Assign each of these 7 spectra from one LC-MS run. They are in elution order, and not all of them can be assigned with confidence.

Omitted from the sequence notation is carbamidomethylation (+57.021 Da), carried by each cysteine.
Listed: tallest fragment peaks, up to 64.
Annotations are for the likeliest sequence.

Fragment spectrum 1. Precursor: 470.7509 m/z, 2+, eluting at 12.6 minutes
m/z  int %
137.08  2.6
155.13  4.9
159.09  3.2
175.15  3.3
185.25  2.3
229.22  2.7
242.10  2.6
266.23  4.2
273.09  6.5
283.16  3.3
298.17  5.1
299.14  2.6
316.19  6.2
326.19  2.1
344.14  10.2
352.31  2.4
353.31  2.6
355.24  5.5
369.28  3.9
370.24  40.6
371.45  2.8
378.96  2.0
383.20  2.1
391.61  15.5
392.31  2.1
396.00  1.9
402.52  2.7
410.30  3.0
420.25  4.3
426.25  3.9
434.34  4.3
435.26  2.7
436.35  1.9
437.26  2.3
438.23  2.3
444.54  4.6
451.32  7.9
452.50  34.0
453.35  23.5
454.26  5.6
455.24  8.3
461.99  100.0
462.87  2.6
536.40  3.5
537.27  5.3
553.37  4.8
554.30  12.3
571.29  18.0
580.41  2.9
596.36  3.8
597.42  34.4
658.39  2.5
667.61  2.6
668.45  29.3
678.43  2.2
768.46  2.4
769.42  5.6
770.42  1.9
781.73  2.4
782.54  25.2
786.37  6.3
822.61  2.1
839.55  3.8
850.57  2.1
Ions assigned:
155.13 y1 +K[Label:13C(6)15N(2)]
283.16 y2 +Q
370.24 y3 +S
597.42 y5 +QV
668.45 y6 +A
782.54 y7 +N
391.61 y7^2
839.55 y8 +G
159.09 b2 +TG
273.09 b3 +N
344.14 b4 +A
571.29 b6 +QV
658.39 b7 +S
786.37 b8 +Q
137.08 y1-H2O
266.23 y2-NH3
352.31 y3-H2O
451.32 y4-H2O
580.41 y5-NH3
326.19 b4-H2O
455.24 b5-NH3
553.37 b6-H2O
554.30 b6-NH3
768.46 b8-H2O
769.42 b8-NH3
316.19 a4
461.99 precursor-H2O^2
770.42 b8-NH3 isotope
Best match: TGNAQVSQK[Label:13C(6)15N(2)] [near certain]
Mods: a heavy SILAC label on K9 | Precursor error: +0.8 ppm | Order not shown by the fragments: Q5-V6

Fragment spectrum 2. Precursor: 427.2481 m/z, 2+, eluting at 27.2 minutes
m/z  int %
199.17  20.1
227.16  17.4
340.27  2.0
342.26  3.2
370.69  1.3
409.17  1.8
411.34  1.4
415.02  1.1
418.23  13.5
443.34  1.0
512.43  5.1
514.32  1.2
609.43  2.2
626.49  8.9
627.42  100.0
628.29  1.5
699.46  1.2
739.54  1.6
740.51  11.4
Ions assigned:
340.27 y3 +GQK[Label:13C(6)15N(2)]
512.43 y5 +TA
627.42 y6 +D
740.51 y7 +L
227.16 b2 +IL
342.26 b3 +D
443.34 b4 +T
514.32 b5 +A
699.46 b7 +GQ
609.43 y6-H2O
199.17 a2
418.23 precursor-H2O^2
628.29 y6 isotope
Best match: ILDTAGQK[Label:13C(6)15N(2)] [near certain]
Mods: a heavy SILAC label on K8 | Precursor error: +2.4 ppm | Source protein: 6-phosphogluconate dehydrogenase, decarboxylating (gnd, Q931R3) | Order not shown by the fragments: G6-Q7

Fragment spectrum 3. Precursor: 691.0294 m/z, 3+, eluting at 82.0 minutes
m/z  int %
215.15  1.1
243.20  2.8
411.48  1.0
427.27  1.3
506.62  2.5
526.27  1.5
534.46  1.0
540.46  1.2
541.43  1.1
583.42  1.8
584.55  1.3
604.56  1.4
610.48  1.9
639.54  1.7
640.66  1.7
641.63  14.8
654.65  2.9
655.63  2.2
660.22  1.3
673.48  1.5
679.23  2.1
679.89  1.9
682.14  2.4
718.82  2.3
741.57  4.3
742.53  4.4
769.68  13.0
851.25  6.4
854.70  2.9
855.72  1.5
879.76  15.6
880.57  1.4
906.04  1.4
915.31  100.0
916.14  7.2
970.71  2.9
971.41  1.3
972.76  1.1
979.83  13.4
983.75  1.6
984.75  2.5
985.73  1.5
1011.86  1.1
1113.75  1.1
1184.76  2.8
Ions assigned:
718.82 y13^2
769.68 y14^2 +T
851.25 y15^2 +Y
879.76 y16^2 +G
915.31 y17^2 +A
979.83 y18^2 +E
243.20 b2 +IE
970.71 y18-H2O^2
Best match: IEAGYTQDTMAQTIGLSK[Label:13C(6)15N(2)]K[Label:13C(6)15N(2)] [very likely]
Mods: a heavy SILAC label on K18 and a heavy SILAC label on K19 | Precursor error: +1.2 ppm | Source protein: Uncharacterized protein (NWMN_1739, A0A0H3KDJ8) | Order not shown by the fragments: Q7-K19

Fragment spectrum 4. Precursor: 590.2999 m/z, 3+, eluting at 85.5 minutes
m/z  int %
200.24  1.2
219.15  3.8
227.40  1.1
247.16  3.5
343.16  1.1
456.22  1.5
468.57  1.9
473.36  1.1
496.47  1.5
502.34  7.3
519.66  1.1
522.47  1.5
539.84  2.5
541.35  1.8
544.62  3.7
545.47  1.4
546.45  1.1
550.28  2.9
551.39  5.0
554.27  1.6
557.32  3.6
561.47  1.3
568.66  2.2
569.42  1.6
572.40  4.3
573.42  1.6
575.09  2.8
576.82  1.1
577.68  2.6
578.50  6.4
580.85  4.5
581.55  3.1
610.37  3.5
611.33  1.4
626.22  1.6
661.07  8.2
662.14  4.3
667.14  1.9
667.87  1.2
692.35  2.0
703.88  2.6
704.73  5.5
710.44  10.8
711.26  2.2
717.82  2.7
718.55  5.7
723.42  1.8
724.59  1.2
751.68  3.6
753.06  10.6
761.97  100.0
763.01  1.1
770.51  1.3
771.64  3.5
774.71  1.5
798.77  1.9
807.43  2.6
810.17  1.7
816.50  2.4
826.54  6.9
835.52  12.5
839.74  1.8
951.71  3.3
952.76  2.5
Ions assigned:
610.37 y10^2
661.07 y11^2 +T
718.55 y12^2 +D
761.97 y13^2 +S
835.52 y14^2 +F
247.16 b2 +VF
550.28 b5 +SDT
753.06 y13-H2O^2
219.15 a2
Best match: VFSDTQDIADELK[Label:13C(6)15N(2)]NR[Label:13C(6)15N(4)] [very likely]
Mods: a heavy SILAC label on K13 and a heavy SILAC label on R15 | Precursor error: +1.2 ppm | Source protein: Cell division protein SepF (sepF, A6QG89) | Order not shown by the fragments: Q6-R15

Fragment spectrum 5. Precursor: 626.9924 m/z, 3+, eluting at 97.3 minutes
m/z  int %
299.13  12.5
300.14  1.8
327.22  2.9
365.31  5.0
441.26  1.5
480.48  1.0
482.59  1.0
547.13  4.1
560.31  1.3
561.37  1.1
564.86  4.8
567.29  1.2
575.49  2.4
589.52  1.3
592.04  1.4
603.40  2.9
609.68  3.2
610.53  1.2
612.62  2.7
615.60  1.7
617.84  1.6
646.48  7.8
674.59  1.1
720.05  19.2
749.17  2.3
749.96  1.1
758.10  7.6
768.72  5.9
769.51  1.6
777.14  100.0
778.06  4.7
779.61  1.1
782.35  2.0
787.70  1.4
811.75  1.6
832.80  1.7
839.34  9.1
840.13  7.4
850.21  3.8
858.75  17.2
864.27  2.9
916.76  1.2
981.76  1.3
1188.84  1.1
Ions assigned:
365.31 y3 +PIK[Label:13C(6)15N(2)]
564.86 y11^2
646.48 y12^2 +Y
720.05 y13^2 +F
777.14 y14^2 +N
858.75 y15^2 +Y
327.22 b2 +YY
758.10 b13^2
299.13 a2
Best match: YYNFYGVGALDK[Label:13C(6)15N(2)]DPIK[Label:13C(6)15N(2)] [very likely]
Mods: a heavy SILAC label on K12 and a heavy SILAC label on K16 | Precursor error: +1.0 ppm | Source protein: Mannosyl-glycoprotein endo-beta-N-acetylglucosamidase (NWMN_1667, A0A0H3KH72) | Order not shown by the fragments: G6-D13, P14-K16

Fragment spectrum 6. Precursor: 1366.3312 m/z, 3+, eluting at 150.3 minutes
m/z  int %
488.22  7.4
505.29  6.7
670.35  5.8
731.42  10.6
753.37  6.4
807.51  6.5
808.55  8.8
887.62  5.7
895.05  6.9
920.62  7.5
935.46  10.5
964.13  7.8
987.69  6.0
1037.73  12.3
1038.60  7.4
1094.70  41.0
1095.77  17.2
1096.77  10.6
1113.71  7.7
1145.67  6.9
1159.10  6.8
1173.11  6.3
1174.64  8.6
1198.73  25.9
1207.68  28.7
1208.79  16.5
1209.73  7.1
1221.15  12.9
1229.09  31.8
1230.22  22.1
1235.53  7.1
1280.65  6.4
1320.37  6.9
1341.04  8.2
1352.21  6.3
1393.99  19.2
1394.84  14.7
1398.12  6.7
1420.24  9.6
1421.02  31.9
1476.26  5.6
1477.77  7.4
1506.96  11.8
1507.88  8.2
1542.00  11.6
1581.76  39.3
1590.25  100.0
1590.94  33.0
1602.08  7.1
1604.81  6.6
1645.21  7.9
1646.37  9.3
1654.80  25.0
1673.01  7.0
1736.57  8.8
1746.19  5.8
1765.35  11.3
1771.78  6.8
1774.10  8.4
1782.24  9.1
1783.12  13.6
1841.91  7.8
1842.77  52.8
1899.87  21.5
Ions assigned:
807.51 y6
1037.73 y8 +DD
1094.70 y9 +G
1207.68 y10 +L
1393.99 y12 +SV
1506.96 y13 +L
1782.24 y16 +FGA
1320.37 y23^2
1420.24 y25^2 +SI
1590.25 y28^2 +PEI
1654.80 y29^2 +E
1899.87 y33^2
1145.67 b10
1038.60 y8 isotope
1095.77 y9 isotope
1208.79 y10 isotope
1394.84 y12 isotope
1507.88 y13 isotope
Best match: ISVDPDYEPEISIEDSK[Label:13C(6)15N(2)]NYIFGALSVLGDDYTNMLR[Label:13C(6)15N(4)] [very likely]
Mods: a heavy SILAC label on K17 and a heavy SILAC label on R36 | Precursor error: +2.1 ppm | Source protein: Oligopeptidase F (pepF, A0A0H3KGB8) | Order not shown by the fragments: I1-V3, D4-Y7, P9-E10, S12-I13, E14-I20, F21-A23, S25-V26, Y31-R36

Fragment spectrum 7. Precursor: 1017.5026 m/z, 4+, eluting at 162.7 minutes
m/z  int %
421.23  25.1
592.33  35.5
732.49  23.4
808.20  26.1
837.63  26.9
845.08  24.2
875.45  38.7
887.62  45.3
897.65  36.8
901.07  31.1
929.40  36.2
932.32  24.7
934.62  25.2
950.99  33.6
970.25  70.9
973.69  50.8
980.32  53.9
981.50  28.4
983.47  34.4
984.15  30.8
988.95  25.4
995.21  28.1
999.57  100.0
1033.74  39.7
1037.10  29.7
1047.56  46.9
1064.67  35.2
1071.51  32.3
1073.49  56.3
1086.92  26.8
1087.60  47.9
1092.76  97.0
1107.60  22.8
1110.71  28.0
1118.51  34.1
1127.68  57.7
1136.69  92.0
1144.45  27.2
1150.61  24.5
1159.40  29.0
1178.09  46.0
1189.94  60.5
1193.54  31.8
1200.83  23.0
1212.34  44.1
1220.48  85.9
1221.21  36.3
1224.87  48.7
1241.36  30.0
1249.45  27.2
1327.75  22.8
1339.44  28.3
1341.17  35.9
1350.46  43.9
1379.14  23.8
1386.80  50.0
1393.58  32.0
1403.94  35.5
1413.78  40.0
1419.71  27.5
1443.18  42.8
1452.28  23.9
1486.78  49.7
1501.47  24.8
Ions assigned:
1159.40 y22^2
1341.17 y25^2 +DFT
1071.51 y30^3
1386.80 b12
1501.47 b13 +D
875.45 b15^2 +FT
973.69 b17^2 +PV
1087.60 b19^2 +DI
1486.78 b27^2
1200.83 y23-H2O^2
1110.71 y21^2 or b31^3
Best match: YDKHTIPSDITDDFTPVDITDPSGEVIAKGTFDLNTK as its M+1 isotope [likely]; AIEEEFGVTAAAPVAVAGAAGGADAAAEKTEFDVELTSAGSSK as its M+1 isotope [long shot]

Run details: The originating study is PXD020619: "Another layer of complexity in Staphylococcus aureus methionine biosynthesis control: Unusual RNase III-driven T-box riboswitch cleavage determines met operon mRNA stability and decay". The sample was obtained from Staphylococcus aureus subsp. aureus str. Newman. The digesting enzyme was trypsin. The peptide ions were fragmented by CID. Fragments were measured at unit resolution, so match them within 0.5 m/z.